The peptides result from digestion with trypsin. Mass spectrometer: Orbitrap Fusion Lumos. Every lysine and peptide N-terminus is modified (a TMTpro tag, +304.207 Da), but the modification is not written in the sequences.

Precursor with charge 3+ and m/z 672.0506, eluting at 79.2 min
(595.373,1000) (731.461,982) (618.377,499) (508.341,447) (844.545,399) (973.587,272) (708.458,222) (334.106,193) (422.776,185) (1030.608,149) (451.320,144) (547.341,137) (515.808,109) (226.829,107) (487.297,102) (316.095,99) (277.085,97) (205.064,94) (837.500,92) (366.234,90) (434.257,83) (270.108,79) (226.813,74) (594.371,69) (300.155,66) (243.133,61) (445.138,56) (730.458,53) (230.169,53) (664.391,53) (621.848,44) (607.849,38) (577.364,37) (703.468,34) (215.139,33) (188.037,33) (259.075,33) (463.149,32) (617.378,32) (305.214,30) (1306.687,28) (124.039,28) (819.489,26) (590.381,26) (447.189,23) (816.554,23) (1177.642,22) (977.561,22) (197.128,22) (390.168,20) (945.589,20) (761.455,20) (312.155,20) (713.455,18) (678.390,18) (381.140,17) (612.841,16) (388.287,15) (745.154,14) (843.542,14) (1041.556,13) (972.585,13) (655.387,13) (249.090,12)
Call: ELALLEGM[+15.9949]EISGK (99%)
Molecular formula: C76[13C]14H154N16[15N]4O28S
Precursor mass error: -0.7 ppm
Matched intensity: 80%
Bonds covered: 12 of 12
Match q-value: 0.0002
Precursor neutral mass: 2013.130 Da
Peak identities: 451.32 -> y1; 508.34 -> y2; 595.37 -> y3; 708.46 -> y4; 837.50 -> y5; 1041.56 -> y7; 434.26 -> b1; 547.34 -> b2; 618.38 -> b3; 731.46 -> b4; 844.55 -> b5; 973.59 -> b6; 1030.61 -> b7; 1177.64 -> b8; 1306.69 -> b9; 577.36 -> y3-18; 819.49 -> y5-18; 977.56 -> y7-64; 713.46 -> b4-18; 590.38 -> a3; 703.47 -> a4; 816.55 -> a5; 945.59 -> a6; 205.06 -> int(GM[+15.9949]); 215.14 -> int(LE-28); 243.13 -> int(LE); 249.09 -> int(M[+15.9949]E-28); 259.08 -> int(M[+15.9949]E-18); 277.09 -> int(M[+15.9949]E); 300.16 -> int(LEG); 316.10 -> int(EGM[+15.9949]-18); 334.11 -> int(EGM[+15.9949]); 390.17 -> int(M[+15.9949]EI); 447.19 -> int(LEGM[+15.9949]); 463.15 -> int(EGM[+15.9949]E); 305.21 -> intact tag